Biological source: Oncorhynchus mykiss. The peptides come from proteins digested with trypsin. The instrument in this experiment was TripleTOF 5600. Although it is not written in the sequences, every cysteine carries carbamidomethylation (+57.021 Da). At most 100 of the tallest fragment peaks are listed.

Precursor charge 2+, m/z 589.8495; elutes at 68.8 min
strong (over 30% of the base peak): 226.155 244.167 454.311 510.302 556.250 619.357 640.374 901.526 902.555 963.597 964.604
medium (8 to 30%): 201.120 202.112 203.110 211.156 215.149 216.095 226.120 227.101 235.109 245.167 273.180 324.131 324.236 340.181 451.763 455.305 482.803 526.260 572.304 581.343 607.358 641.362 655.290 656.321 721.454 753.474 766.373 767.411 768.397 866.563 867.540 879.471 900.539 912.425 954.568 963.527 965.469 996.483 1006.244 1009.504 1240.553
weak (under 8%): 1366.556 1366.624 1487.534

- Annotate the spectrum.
  - 244.167: y2 +PK
- 454.311: y4 +PI
- 640.374: y5 +W
- 753.474: y6 +L
- 866.563: y7 +L
- 963.597: y8 +P
- 216.095: b2 +NT
- 226.155: y2-H2O
- 581.343: parent-NH3++
- 964.604: y8 13C

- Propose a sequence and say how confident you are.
  NTPLLWPIPK - near certain

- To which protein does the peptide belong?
  Uncharacterized protein (GSONMT00080928001, A0A060VY68), residues 298 to 307; number of other genes with the same peptide: 1.

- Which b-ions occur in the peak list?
  b2.